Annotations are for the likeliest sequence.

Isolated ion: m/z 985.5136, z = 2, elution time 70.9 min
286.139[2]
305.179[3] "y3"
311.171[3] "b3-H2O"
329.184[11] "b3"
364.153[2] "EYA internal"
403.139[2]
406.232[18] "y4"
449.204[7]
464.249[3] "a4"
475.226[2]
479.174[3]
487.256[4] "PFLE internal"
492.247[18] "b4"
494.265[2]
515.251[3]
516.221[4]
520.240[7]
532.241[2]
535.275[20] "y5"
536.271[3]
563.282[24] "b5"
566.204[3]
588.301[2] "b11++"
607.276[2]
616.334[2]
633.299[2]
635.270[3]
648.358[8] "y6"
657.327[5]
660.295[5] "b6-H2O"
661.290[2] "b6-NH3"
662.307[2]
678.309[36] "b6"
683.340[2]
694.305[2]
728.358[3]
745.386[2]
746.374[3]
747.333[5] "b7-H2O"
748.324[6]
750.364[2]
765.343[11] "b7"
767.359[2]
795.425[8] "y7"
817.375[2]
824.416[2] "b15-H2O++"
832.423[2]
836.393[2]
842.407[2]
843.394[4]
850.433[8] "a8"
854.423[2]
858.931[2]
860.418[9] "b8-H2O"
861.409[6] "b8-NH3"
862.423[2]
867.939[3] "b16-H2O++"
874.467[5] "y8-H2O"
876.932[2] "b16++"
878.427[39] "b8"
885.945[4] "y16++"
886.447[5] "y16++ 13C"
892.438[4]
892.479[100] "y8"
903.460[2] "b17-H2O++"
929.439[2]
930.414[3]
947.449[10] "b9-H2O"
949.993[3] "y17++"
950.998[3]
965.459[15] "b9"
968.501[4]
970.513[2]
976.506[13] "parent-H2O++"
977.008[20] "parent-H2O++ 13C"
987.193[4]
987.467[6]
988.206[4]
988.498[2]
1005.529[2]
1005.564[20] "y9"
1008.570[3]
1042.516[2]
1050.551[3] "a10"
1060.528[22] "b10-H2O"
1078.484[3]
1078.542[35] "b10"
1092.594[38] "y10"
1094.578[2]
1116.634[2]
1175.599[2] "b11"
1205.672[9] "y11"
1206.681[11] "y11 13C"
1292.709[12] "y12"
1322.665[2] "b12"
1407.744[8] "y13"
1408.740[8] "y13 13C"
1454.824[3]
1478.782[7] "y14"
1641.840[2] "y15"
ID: AKEYADSLSIPFLETSAK
Certainty: confident
Modifications: none
Elemental formula: C89H140N20O30
Intensity explained: 81%
Bond coverage: 16 of 17
Observed mass: 1969.013 Da
Stretches of unproven order: A17-K18

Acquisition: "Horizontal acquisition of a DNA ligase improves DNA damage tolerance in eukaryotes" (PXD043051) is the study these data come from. Sample species: Adineta vaga. Digestion: trypsin. Measured on timsTOF Pro.